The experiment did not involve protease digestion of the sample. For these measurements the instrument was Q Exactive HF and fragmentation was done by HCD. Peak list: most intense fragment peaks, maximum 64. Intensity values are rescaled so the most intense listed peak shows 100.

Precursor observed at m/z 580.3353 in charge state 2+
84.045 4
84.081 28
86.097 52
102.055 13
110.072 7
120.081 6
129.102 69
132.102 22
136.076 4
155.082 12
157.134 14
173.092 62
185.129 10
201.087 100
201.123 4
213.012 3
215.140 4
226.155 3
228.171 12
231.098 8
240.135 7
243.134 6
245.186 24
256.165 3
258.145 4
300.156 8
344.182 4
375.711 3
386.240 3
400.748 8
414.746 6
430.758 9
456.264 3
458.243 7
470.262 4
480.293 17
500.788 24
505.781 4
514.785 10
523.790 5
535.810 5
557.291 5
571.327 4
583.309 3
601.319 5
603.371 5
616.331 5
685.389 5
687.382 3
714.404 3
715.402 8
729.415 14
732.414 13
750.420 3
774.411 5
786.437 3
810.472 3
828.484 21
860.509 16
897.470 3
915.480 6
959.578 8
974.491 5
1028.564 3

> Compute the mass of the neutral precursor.
1158.656 Da, calculated as (m/z − 1.00728) × 2.

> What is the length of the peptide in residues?
10 residues long.

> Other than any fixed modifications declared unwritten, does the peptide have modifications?
No reportable modification.

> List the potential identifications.
AEVKEKTELL (prob. 99%)

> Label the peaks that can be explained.
* 84.045 = E-H2O immonium
* 84.081 = K-NH3 immonium
* 86.097 = L/I immonium
* 102.055 = E immonium
* 132.102 = y1
* 173.092 = a2
* 201.087 = b2
* 215.140 = int(EL-CO)
* 228.171 = int(VK)
* 231.098 = int(TE)
* 240.135 = int(KE-H2O)
* 243.134 = int(EL)
* 245.186 = y2
* 258.145 = int(KE)
* 300.156 = b3
* 344.182 = int(TEL)
* 386.240 = int(KEK)
* 430.758 = y7 2+
* 458.243 = b8 2+
* 480.293 = y8 2+
* 505.781 = b9-H2O 2+
* 514.785 = b9 2+
* 535.810 = y9-H2O 2+
* 557.291 = b5
* 571.327 = p-H2O 2+
* 603.371 = y5
* 685.389 = b6
* 714.404 = y6-H2O
* 732.414 = y6
* 786.437 = b7
* 860.509 = y7
* 897.470 = b8-H2O
* 915.480 = b8
* 959.578 = y8
* 1028.564 = b9

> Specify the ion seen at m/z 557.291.
The peak at m/z 557.291 is assigned to b5, which represents the first 5 residues (AEVKE), charge 1+.

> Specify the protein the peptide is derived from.
Centromere protein F (CENPF, P49454), residues 2007 to 2016.

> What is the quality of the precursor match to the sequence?
The theoretical value, m/z 580.3321, yields a relative error of +5.6 ppm.